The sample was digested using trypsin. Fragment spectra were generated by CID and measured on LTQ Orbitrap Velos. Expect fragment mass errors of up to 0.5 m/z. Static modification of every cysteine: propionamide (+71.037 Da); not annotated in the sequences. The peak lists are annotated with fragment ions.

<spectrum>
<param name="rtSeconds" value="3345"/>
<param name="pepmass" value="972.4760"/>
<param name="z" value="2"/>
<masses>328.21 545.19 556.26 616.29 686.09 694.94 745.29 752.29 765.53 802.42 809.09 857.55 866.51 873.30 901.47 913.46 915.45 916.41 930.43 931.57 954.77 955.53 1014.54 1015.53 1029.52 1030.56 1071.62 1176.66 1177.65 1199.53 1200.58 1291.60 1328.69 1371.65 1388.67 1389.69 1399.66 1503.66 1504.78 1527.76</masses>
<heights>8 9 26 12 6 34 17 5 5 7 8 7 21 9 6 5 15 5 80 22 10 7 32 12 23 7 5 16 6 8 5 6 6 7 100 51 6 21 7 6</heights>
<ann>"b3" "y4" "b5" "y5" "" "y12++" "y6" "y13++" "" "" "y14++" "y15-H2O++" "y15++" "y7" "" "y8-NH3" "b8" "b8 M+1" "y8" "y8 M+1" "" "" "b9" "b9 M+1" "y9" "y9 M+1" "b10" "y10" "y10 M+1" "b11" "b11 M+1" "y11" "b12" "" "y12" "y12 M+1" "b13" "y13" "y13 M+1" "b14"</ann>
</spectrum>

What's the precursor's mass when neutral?
(m/z − 1.00728) × 2 = 1942.937 Da.

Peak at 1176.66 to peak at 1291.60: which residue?
The gap amounts to 114.94; the matching residue is aspartate (D) at residue mass 115.03.

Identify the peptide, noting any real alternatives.
VIDLDPDFVGQEAQQNR, 99%

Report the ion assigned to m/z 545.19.
m/z 545.19, ion y4, the last 4 residues (QQNR), charge 1+.